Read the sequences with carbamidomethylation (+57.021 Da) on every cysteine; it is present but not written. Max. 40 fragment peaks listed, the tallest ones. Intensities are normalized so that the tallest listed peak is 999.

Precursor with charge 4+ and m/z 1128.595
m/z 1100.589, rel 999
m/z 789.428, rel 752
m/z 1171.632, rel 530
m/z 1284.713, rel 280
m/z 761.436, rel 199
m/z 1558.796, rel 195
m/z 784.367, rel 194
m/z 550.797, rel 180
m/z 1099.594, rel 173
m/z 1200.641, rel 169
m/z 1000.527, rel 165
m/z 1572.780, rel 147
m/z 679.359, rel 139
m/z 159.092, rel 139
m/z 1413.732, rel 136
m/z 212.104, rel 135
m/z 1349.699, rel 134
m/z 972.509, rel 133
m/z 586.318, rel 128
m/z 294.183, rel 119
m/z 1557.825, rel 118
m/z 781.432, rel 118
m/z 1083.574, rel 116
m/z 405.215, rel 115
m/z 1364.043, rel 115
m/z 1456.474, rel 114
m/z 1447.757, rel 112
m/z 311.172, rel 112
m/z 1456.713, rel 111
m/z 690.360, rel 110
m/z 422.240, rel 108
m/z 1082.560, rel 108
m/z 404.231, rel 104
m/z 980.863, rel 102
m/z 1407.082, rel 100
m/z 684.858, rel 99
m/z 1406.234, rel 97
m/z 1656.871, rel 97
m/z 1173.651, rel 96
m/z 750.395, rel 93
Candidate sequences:
#1 REGFVTVPNVTWADIGALEDIREELTMAILAPVRNPDQFK [probable]
Chemical formula: C202H320N54O61S
Cleavages seen: 12 of 39
Stretches of unproven order: R1-T6, P8-N9, W12-D14, I15-L25, T26-I29, P32-D37, F39-K40
Labelled peaks:
m/z 294.183: y_2
m/z 422.240: y_3
m/z 1100.589: y_9
m/z 550.797: y_9++
m/z 1171.632: y_10
m/z 586.318: y_10++
m/z 1284.713: y_11
m/z 690.360: b_6
m/z 789.428: b_7
m/z 1000.527: b_9
m/z 1099.594: b_10
m/z 1200.641: b_11
m/z 1572.780: b_14
m/z 1406.234: b_25++
m/z 1364.043: b_37+++
m/z 404.231: y_3-H2O
m/z 405.215: y_3-NH3
m/z 1083.574: y_9-NH3
m/z 1082.560: b_10-NH3
m/z 684.858: b_12-H2O++
m/z 1447.757: b_26-H2O++
m/z 761.436: a_7
m/z 212.104: internal PN
m/z 311.172: internal VPN
m/z 679.359: internal PVRNPD
m/z 159.092: imm W

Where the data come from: The sample comes from Homo sapiens. Proteolysis was carried out with trypsin. The experiment used HCD for fragmentation.